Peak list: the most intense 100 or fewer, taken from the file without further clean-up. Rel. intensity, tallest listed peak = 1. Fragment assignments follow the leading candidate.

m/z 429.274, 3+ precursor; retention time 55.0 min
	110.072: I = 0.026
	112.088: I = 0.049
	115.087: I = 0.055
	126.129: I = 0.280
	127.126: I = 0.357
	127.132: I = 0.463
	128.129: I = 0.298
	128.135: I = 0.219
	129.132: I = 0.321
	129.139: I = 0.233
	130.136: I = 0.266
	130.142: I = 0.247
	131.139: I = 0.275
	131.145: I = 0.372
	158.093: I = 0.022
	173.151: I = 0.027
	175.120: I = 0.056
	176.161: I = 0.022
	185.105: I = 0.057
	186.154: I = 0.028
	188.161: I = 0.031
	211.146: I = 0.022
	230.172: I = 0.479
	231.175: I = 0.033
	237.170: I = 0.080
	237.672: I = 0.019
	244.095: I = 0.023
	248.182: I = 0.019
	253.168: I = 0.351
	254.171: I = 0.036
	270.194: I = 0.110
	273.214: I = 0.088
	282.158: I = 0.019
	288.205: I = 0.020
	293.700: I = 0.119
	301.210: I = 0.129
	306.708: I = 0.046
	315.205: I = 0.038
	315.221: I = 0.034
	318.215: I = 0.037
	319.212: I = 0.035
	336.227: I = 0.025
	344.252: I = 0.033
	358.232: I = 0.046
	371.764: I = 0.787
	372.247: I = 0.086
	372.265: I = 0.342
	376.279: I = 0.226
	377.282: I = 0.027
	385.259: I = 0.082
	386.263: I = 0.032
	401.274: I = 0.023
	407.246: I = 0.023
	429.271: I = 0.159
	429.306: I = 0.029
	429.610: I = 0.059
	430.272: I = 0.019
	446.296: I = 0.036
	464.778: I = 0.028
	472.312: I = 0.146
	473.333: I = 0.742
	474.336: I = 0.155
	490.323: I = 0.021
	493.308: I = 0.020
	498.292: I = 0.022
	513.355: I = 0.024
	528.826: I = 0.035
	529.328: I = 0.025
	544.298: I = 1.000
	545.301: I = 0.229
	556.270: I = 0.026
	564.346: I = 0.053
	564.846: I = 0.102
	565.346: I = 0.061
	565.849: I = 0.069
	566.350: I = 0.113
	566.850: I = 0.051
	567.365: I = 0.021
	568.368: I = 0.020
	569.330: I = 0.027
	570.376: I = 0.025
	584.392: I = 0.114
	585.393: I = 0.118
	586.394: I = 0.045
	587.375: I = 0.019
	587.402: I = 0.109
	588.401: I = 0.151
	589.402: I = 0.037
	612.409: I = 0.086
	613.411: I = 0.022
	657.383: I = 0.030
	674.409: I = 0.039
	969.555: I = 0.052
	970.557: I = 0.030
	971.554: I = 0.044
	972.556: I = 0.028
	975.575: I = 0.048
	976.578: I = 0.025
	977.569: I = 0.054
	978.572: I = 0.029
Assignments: 376.28 y1, 473.33 y2, 237.17 y2^2, 315.22 y3^2, 371.76 y4^2, 493.31 y7^2, 301.21 b1, 372.25 b2, 544.30 b4, 657.38 b5, 407.25 b6^2, 612.41 y3-17, 306.71 y3-17^2, 273.21 a1, 344.25 a2, 401.27 a3, 244.10 int(AGD), 270.19 int(IR), 112.09 Imm-R-17, 230.17 intact tag, 126.13 tag reporter, 127.13 tag reporter, 127.13 tag reporter, 128.13 tag reporter, 128.14 tag reporter, 129.13 tag reporter, 129.14 tag reporter, 130.14 tag reporter, 130.14 tag reporter, 131.14 tag reporter, 131.15 tag reporter, 231.18 intact tag iso1, 237.67 y2^2 iso1, 372.27 y4^2 iso1, 377.28 y1 iso1, 474.34 y2 iso1, 545.30 b4 iso1, 613.41 y3-17 iso1
Potential peptides:
1) (tmt)-AAGDIRPK(tmt): 0.99
Chemical formula: C51[13C]8H102N14[15N]2O15
Share of listed intensity explained: 71%
Cleavages seen: 6 of 7
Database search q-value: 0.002
Protein: Alkyl hydroperoxide reductase F subunit (Dhaf_0477, B8FTZ5)
Organism: Desulfitobacterium hafniense
Precursor neutral mass: 1284.800 Da
Termini: one end was not made by the enzyme
Stretches of unproven order: G3-D4

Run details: Species sampled: Desulfitobacterium hafniense DCB-2. Conditions of this sample: strain: DCB-2; material: cells; extract: OFF-Gel peptide fraction; fraction: 12. Proteins were subjected to digestion with trypsin. Acquisition details: instrument Orbitrap Fusion Lumos, fragmentation HCD.